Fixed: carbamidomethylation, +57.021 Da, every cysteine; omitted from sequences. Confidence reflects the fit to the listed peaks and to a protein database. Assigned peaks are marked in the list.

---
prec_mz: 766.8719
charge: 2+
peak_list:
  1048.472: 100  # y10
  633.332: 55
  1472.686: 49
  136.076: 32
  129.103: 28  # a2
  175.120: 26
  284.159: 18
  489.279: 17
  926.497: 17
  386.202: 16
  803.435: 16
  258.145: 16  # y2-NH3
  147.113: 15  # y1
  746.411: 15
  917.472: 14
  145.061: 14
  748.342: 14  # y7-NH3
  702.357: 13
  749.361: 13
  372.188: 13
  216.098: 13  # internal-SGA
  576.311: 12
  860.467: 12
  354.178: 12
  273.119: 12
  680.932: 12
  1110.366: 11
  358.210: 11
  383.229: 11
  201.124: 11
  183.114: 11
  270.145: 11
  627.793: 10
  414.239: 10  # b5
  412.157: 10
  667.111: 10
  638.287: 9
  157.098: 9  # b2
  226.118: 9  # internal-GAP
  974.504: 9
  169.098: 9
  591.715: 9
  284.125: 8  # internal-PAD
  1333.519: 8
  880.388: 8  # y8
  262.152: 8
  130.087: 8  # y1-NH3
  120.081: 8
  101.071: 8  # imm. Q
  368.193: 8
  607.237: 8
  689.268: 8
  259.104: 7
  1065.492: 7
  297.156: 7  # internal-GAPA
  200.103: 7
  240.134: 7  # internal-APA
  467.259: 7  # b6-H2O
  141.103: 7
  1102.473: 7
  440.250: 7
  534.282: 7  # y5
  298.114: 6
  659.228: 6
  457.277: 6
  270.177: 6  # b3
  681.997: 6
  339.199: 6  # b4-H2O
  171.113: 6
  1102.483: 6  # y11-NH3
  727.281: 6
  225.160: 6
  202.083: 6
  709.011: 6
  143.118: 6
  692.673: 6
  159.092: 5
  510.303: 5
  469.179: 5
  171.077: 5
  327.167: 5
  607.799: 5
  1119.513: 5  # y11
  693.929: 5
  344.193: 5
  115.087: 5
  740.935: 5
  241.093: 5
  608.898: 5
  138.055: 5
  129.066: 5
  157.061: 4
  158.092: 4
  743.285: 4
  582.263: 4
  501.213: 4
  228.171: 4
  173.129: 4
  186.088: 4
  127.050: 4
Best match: VGLSGAPADACSTAQK
Assignment confidence: 0.90
Other contenders: -
PTMs: only the fixed ones
Elemental formula: C62H105N19O24S
Calculated mass: 1531.7301 Da
Mass error: -0.5 ppm
Protein match: N-acylneuraminate cytidylyltransferase (CMAS, Q8NFW8)
Location: 384-399
Order not shown by the fragments: V1-G2, S4-G5, P7-A8, D9-C11, S12-Q15

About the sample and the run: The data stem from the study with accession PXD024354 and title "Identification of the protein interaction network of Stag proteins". The sample was obtained from Homo sapiens. Sample conditions: strain: HCT116 RAD21-mAID-mClover OsTIR1; material: chromatin-bound protein immunoprecipitate. The peptides come from proteins digested with trypsin. MS/MS acquired on Q Exactive. Processing: isotope clusters collapsed and converted to charge 1; other peaks left as measured.